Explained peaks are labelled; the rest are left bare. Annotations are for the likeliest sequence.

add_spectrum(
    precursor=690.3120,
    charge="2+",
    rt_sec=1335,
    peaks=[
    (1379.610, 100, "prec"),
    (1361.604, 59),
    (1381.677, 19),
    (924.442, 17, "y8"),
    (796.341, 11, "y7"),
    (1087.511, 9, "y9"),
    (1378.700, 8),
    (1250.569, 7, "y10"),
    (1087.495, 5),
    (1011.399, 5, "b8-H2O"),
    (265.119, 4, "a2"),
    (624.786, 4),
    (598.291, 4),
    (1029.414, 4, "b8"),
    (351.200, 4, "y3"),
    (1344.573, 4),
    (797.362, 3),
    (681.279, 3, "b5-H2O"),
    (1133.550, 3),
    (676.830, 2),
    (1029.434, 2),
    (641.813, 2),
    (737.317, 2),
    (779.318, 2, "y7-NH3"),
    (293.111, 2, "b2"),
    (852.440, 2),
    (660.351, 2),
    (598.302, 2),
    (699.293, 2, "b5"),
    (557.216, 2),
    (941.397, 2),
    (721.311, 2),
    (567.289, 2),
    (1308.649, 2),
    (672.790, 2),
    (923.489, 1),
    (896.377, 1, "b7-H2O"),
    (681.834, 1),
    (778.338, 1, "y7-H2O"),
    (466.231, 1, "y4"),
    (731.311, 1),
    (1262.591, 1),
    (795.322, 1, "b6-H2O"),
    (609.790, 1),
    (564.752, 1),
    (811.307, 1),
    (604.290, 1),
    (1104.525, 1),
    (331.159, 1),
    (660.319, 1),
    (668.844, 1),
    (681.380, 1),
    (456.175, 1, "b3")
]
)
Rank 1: EYYKDNTDFGK
Certainty: 99%
Modified residues: none | Calculated mass: 1378.6041 Da | Precursor error: +3.9 ppm | Intensity explained: 54% | Neutral mass: 1378.609 Da

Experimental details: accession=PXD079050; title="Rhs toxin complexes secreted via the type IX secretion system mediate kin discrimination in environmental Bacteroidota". organism=Chryseobacterium nematophagum. The digesting enzyme was trypsin. Acquisition instrument: timsTOF HT.